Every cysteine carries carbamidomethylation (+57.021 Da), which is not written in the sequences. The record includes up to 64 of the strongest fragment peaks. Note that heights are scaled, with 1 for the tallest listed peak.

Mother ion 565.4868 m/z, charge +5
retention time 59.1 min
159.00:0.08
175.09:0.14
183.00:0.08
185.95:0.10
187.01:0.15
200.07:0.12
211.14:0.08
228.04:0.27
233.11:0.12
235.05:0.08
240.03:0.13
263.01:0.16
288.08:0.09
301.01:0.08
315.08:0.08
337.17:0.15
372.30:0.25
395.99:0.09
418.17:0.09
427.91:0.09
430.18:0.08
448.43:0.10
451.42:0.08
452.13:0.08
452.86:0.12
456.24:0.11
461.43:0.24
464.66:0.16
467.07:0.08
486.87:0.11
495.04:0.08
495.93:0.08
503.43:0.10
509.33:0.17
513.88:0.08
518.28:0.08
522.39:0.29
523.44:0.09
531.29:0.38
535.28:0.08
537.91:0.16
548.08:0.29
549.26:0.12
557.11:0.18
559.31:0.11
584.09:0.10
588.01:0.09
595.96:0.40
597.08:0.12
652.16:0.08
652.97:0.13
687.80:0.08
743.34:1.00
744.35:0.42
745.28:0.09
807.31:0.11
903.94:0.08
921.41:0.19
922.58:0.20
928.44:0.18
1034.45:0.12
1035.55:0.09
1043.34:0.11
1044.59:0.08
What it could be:
1. LNIGHSNANITGEQALFDGQPDLKDR, almost certain, 99%
Modified residues: none
Calculated monoisotopic mass: 2822.3947 Da
Precursor error: +1.0 ppm
Peak identities: 175.09 y1, 418.17 y3, 531.29 y4, 743.34 y6, 372.30 y6^2+, 928.44 y8, 464.66 y8^2+, 1043.34 y9, 522.39 y9^2+, 595.96 y10^2+, 687.80 y12^2+, 1044.59 y19^2+, 228.04 b2, 535.28 b5, 807.31 b8, 921.41 b9, 461.43 b9^2+, 1034.45 b10, 200.07 a2, 744.35 y6 isotope, 1035.55 b10 isotope

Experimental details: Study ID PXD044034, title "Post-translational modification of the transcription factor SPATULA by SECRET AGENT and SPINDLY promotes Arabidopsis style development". Sample organism: Arabidopsis thaliana. Sample conditions: material: inflorescence. The proteins had been digested by trypsin. Instrument: Orbitrap Fusion, HCD. Expect fragment mass errors of up to 0.5 m/z.